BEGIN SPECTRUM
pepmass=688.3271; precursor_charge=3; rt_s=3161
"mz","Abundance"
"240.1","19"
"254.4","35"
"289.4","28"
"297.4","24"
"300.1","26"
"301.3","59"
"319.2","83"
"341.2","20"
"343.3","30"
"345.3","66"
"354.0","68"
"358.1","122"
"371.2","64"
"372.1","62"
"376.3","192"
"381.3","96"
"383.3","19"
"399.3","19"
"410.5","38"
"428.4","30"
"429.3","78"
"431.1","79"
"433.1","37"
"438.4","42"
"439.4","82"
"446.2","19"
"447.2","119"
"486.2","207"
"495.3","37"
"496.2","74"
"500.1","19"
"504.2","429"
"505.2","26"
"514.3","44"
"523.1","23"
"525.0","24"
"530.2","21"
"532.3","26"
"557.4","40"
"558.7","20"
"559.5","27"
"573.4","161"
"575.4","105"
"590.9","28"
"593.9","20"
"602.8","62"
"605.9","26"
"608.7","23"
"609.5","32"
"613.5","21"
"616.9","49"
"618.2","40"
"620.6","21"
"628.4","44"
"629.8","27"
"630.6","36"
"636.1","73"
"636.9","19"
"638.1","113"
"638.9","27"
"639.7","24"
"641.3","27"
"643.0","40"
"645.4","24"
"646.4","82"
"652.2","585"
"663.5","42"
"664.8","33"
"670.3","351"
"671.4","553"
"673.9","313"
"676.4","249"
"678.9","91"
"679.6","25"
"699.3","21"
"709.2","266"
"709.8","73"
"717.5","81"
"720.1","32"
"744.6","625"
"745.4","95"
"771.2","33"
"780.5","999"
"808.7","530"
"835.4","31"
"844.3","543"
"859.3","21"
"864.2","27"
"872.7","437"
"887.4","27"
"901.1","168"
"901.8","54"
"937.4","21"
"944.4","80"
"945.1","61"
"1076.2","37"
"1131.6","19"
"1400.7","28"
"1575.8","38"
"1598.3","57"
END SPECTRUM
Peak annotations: 301.3 -> y3-H2O, 319.2 -> y3, 358.1 -> y4-H2O, 376.3 -> y4, 429.3 -> y5-H2O, 447.2 -> y5, 486.2 -> y6-H2O, 496.2 -> b14++, 504.2 -> y6, 505.2 -> y6 M+1, 575.4 -> y7, 602.8 -> b17++, 638.1 -> b18++, 646.4 -> y8, 673.9 -> b19++, 699.3 -> y9-H2O, 709.2 -> b20++, 717.5 -> y9, 744.6 -> b21++, 780.5 -> b22++, 808.7 -> b23++, 844.3 -> b24++, 859.3 -> y11, 872.7 -> b25++, 945.1 -> b27++
Putative peptide: GAGSGGGYGAGAGAAAAAAAAAGAGGSR
Posterior probability: 90%
PTMs: none
Monoisotopic mass: 2061.9576 Da
Cleavages seen: 11 of 27
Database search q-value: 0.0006
Organism: Nephila pilipes
Neutral mass: 2061.959 Da
Order not fixed by the main ion series: G1-A14, G26-S27

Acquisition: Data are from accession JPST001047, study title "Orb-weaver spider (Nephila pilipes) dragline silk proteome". This sample is of Nephila pilipes origin. Experimental condition: material: dragline silk. Protein cleavage by trypsin. The mass spectrometer used for acquisition was LTQ Orbitrap. Fragment tolerance: 0.5 m/z.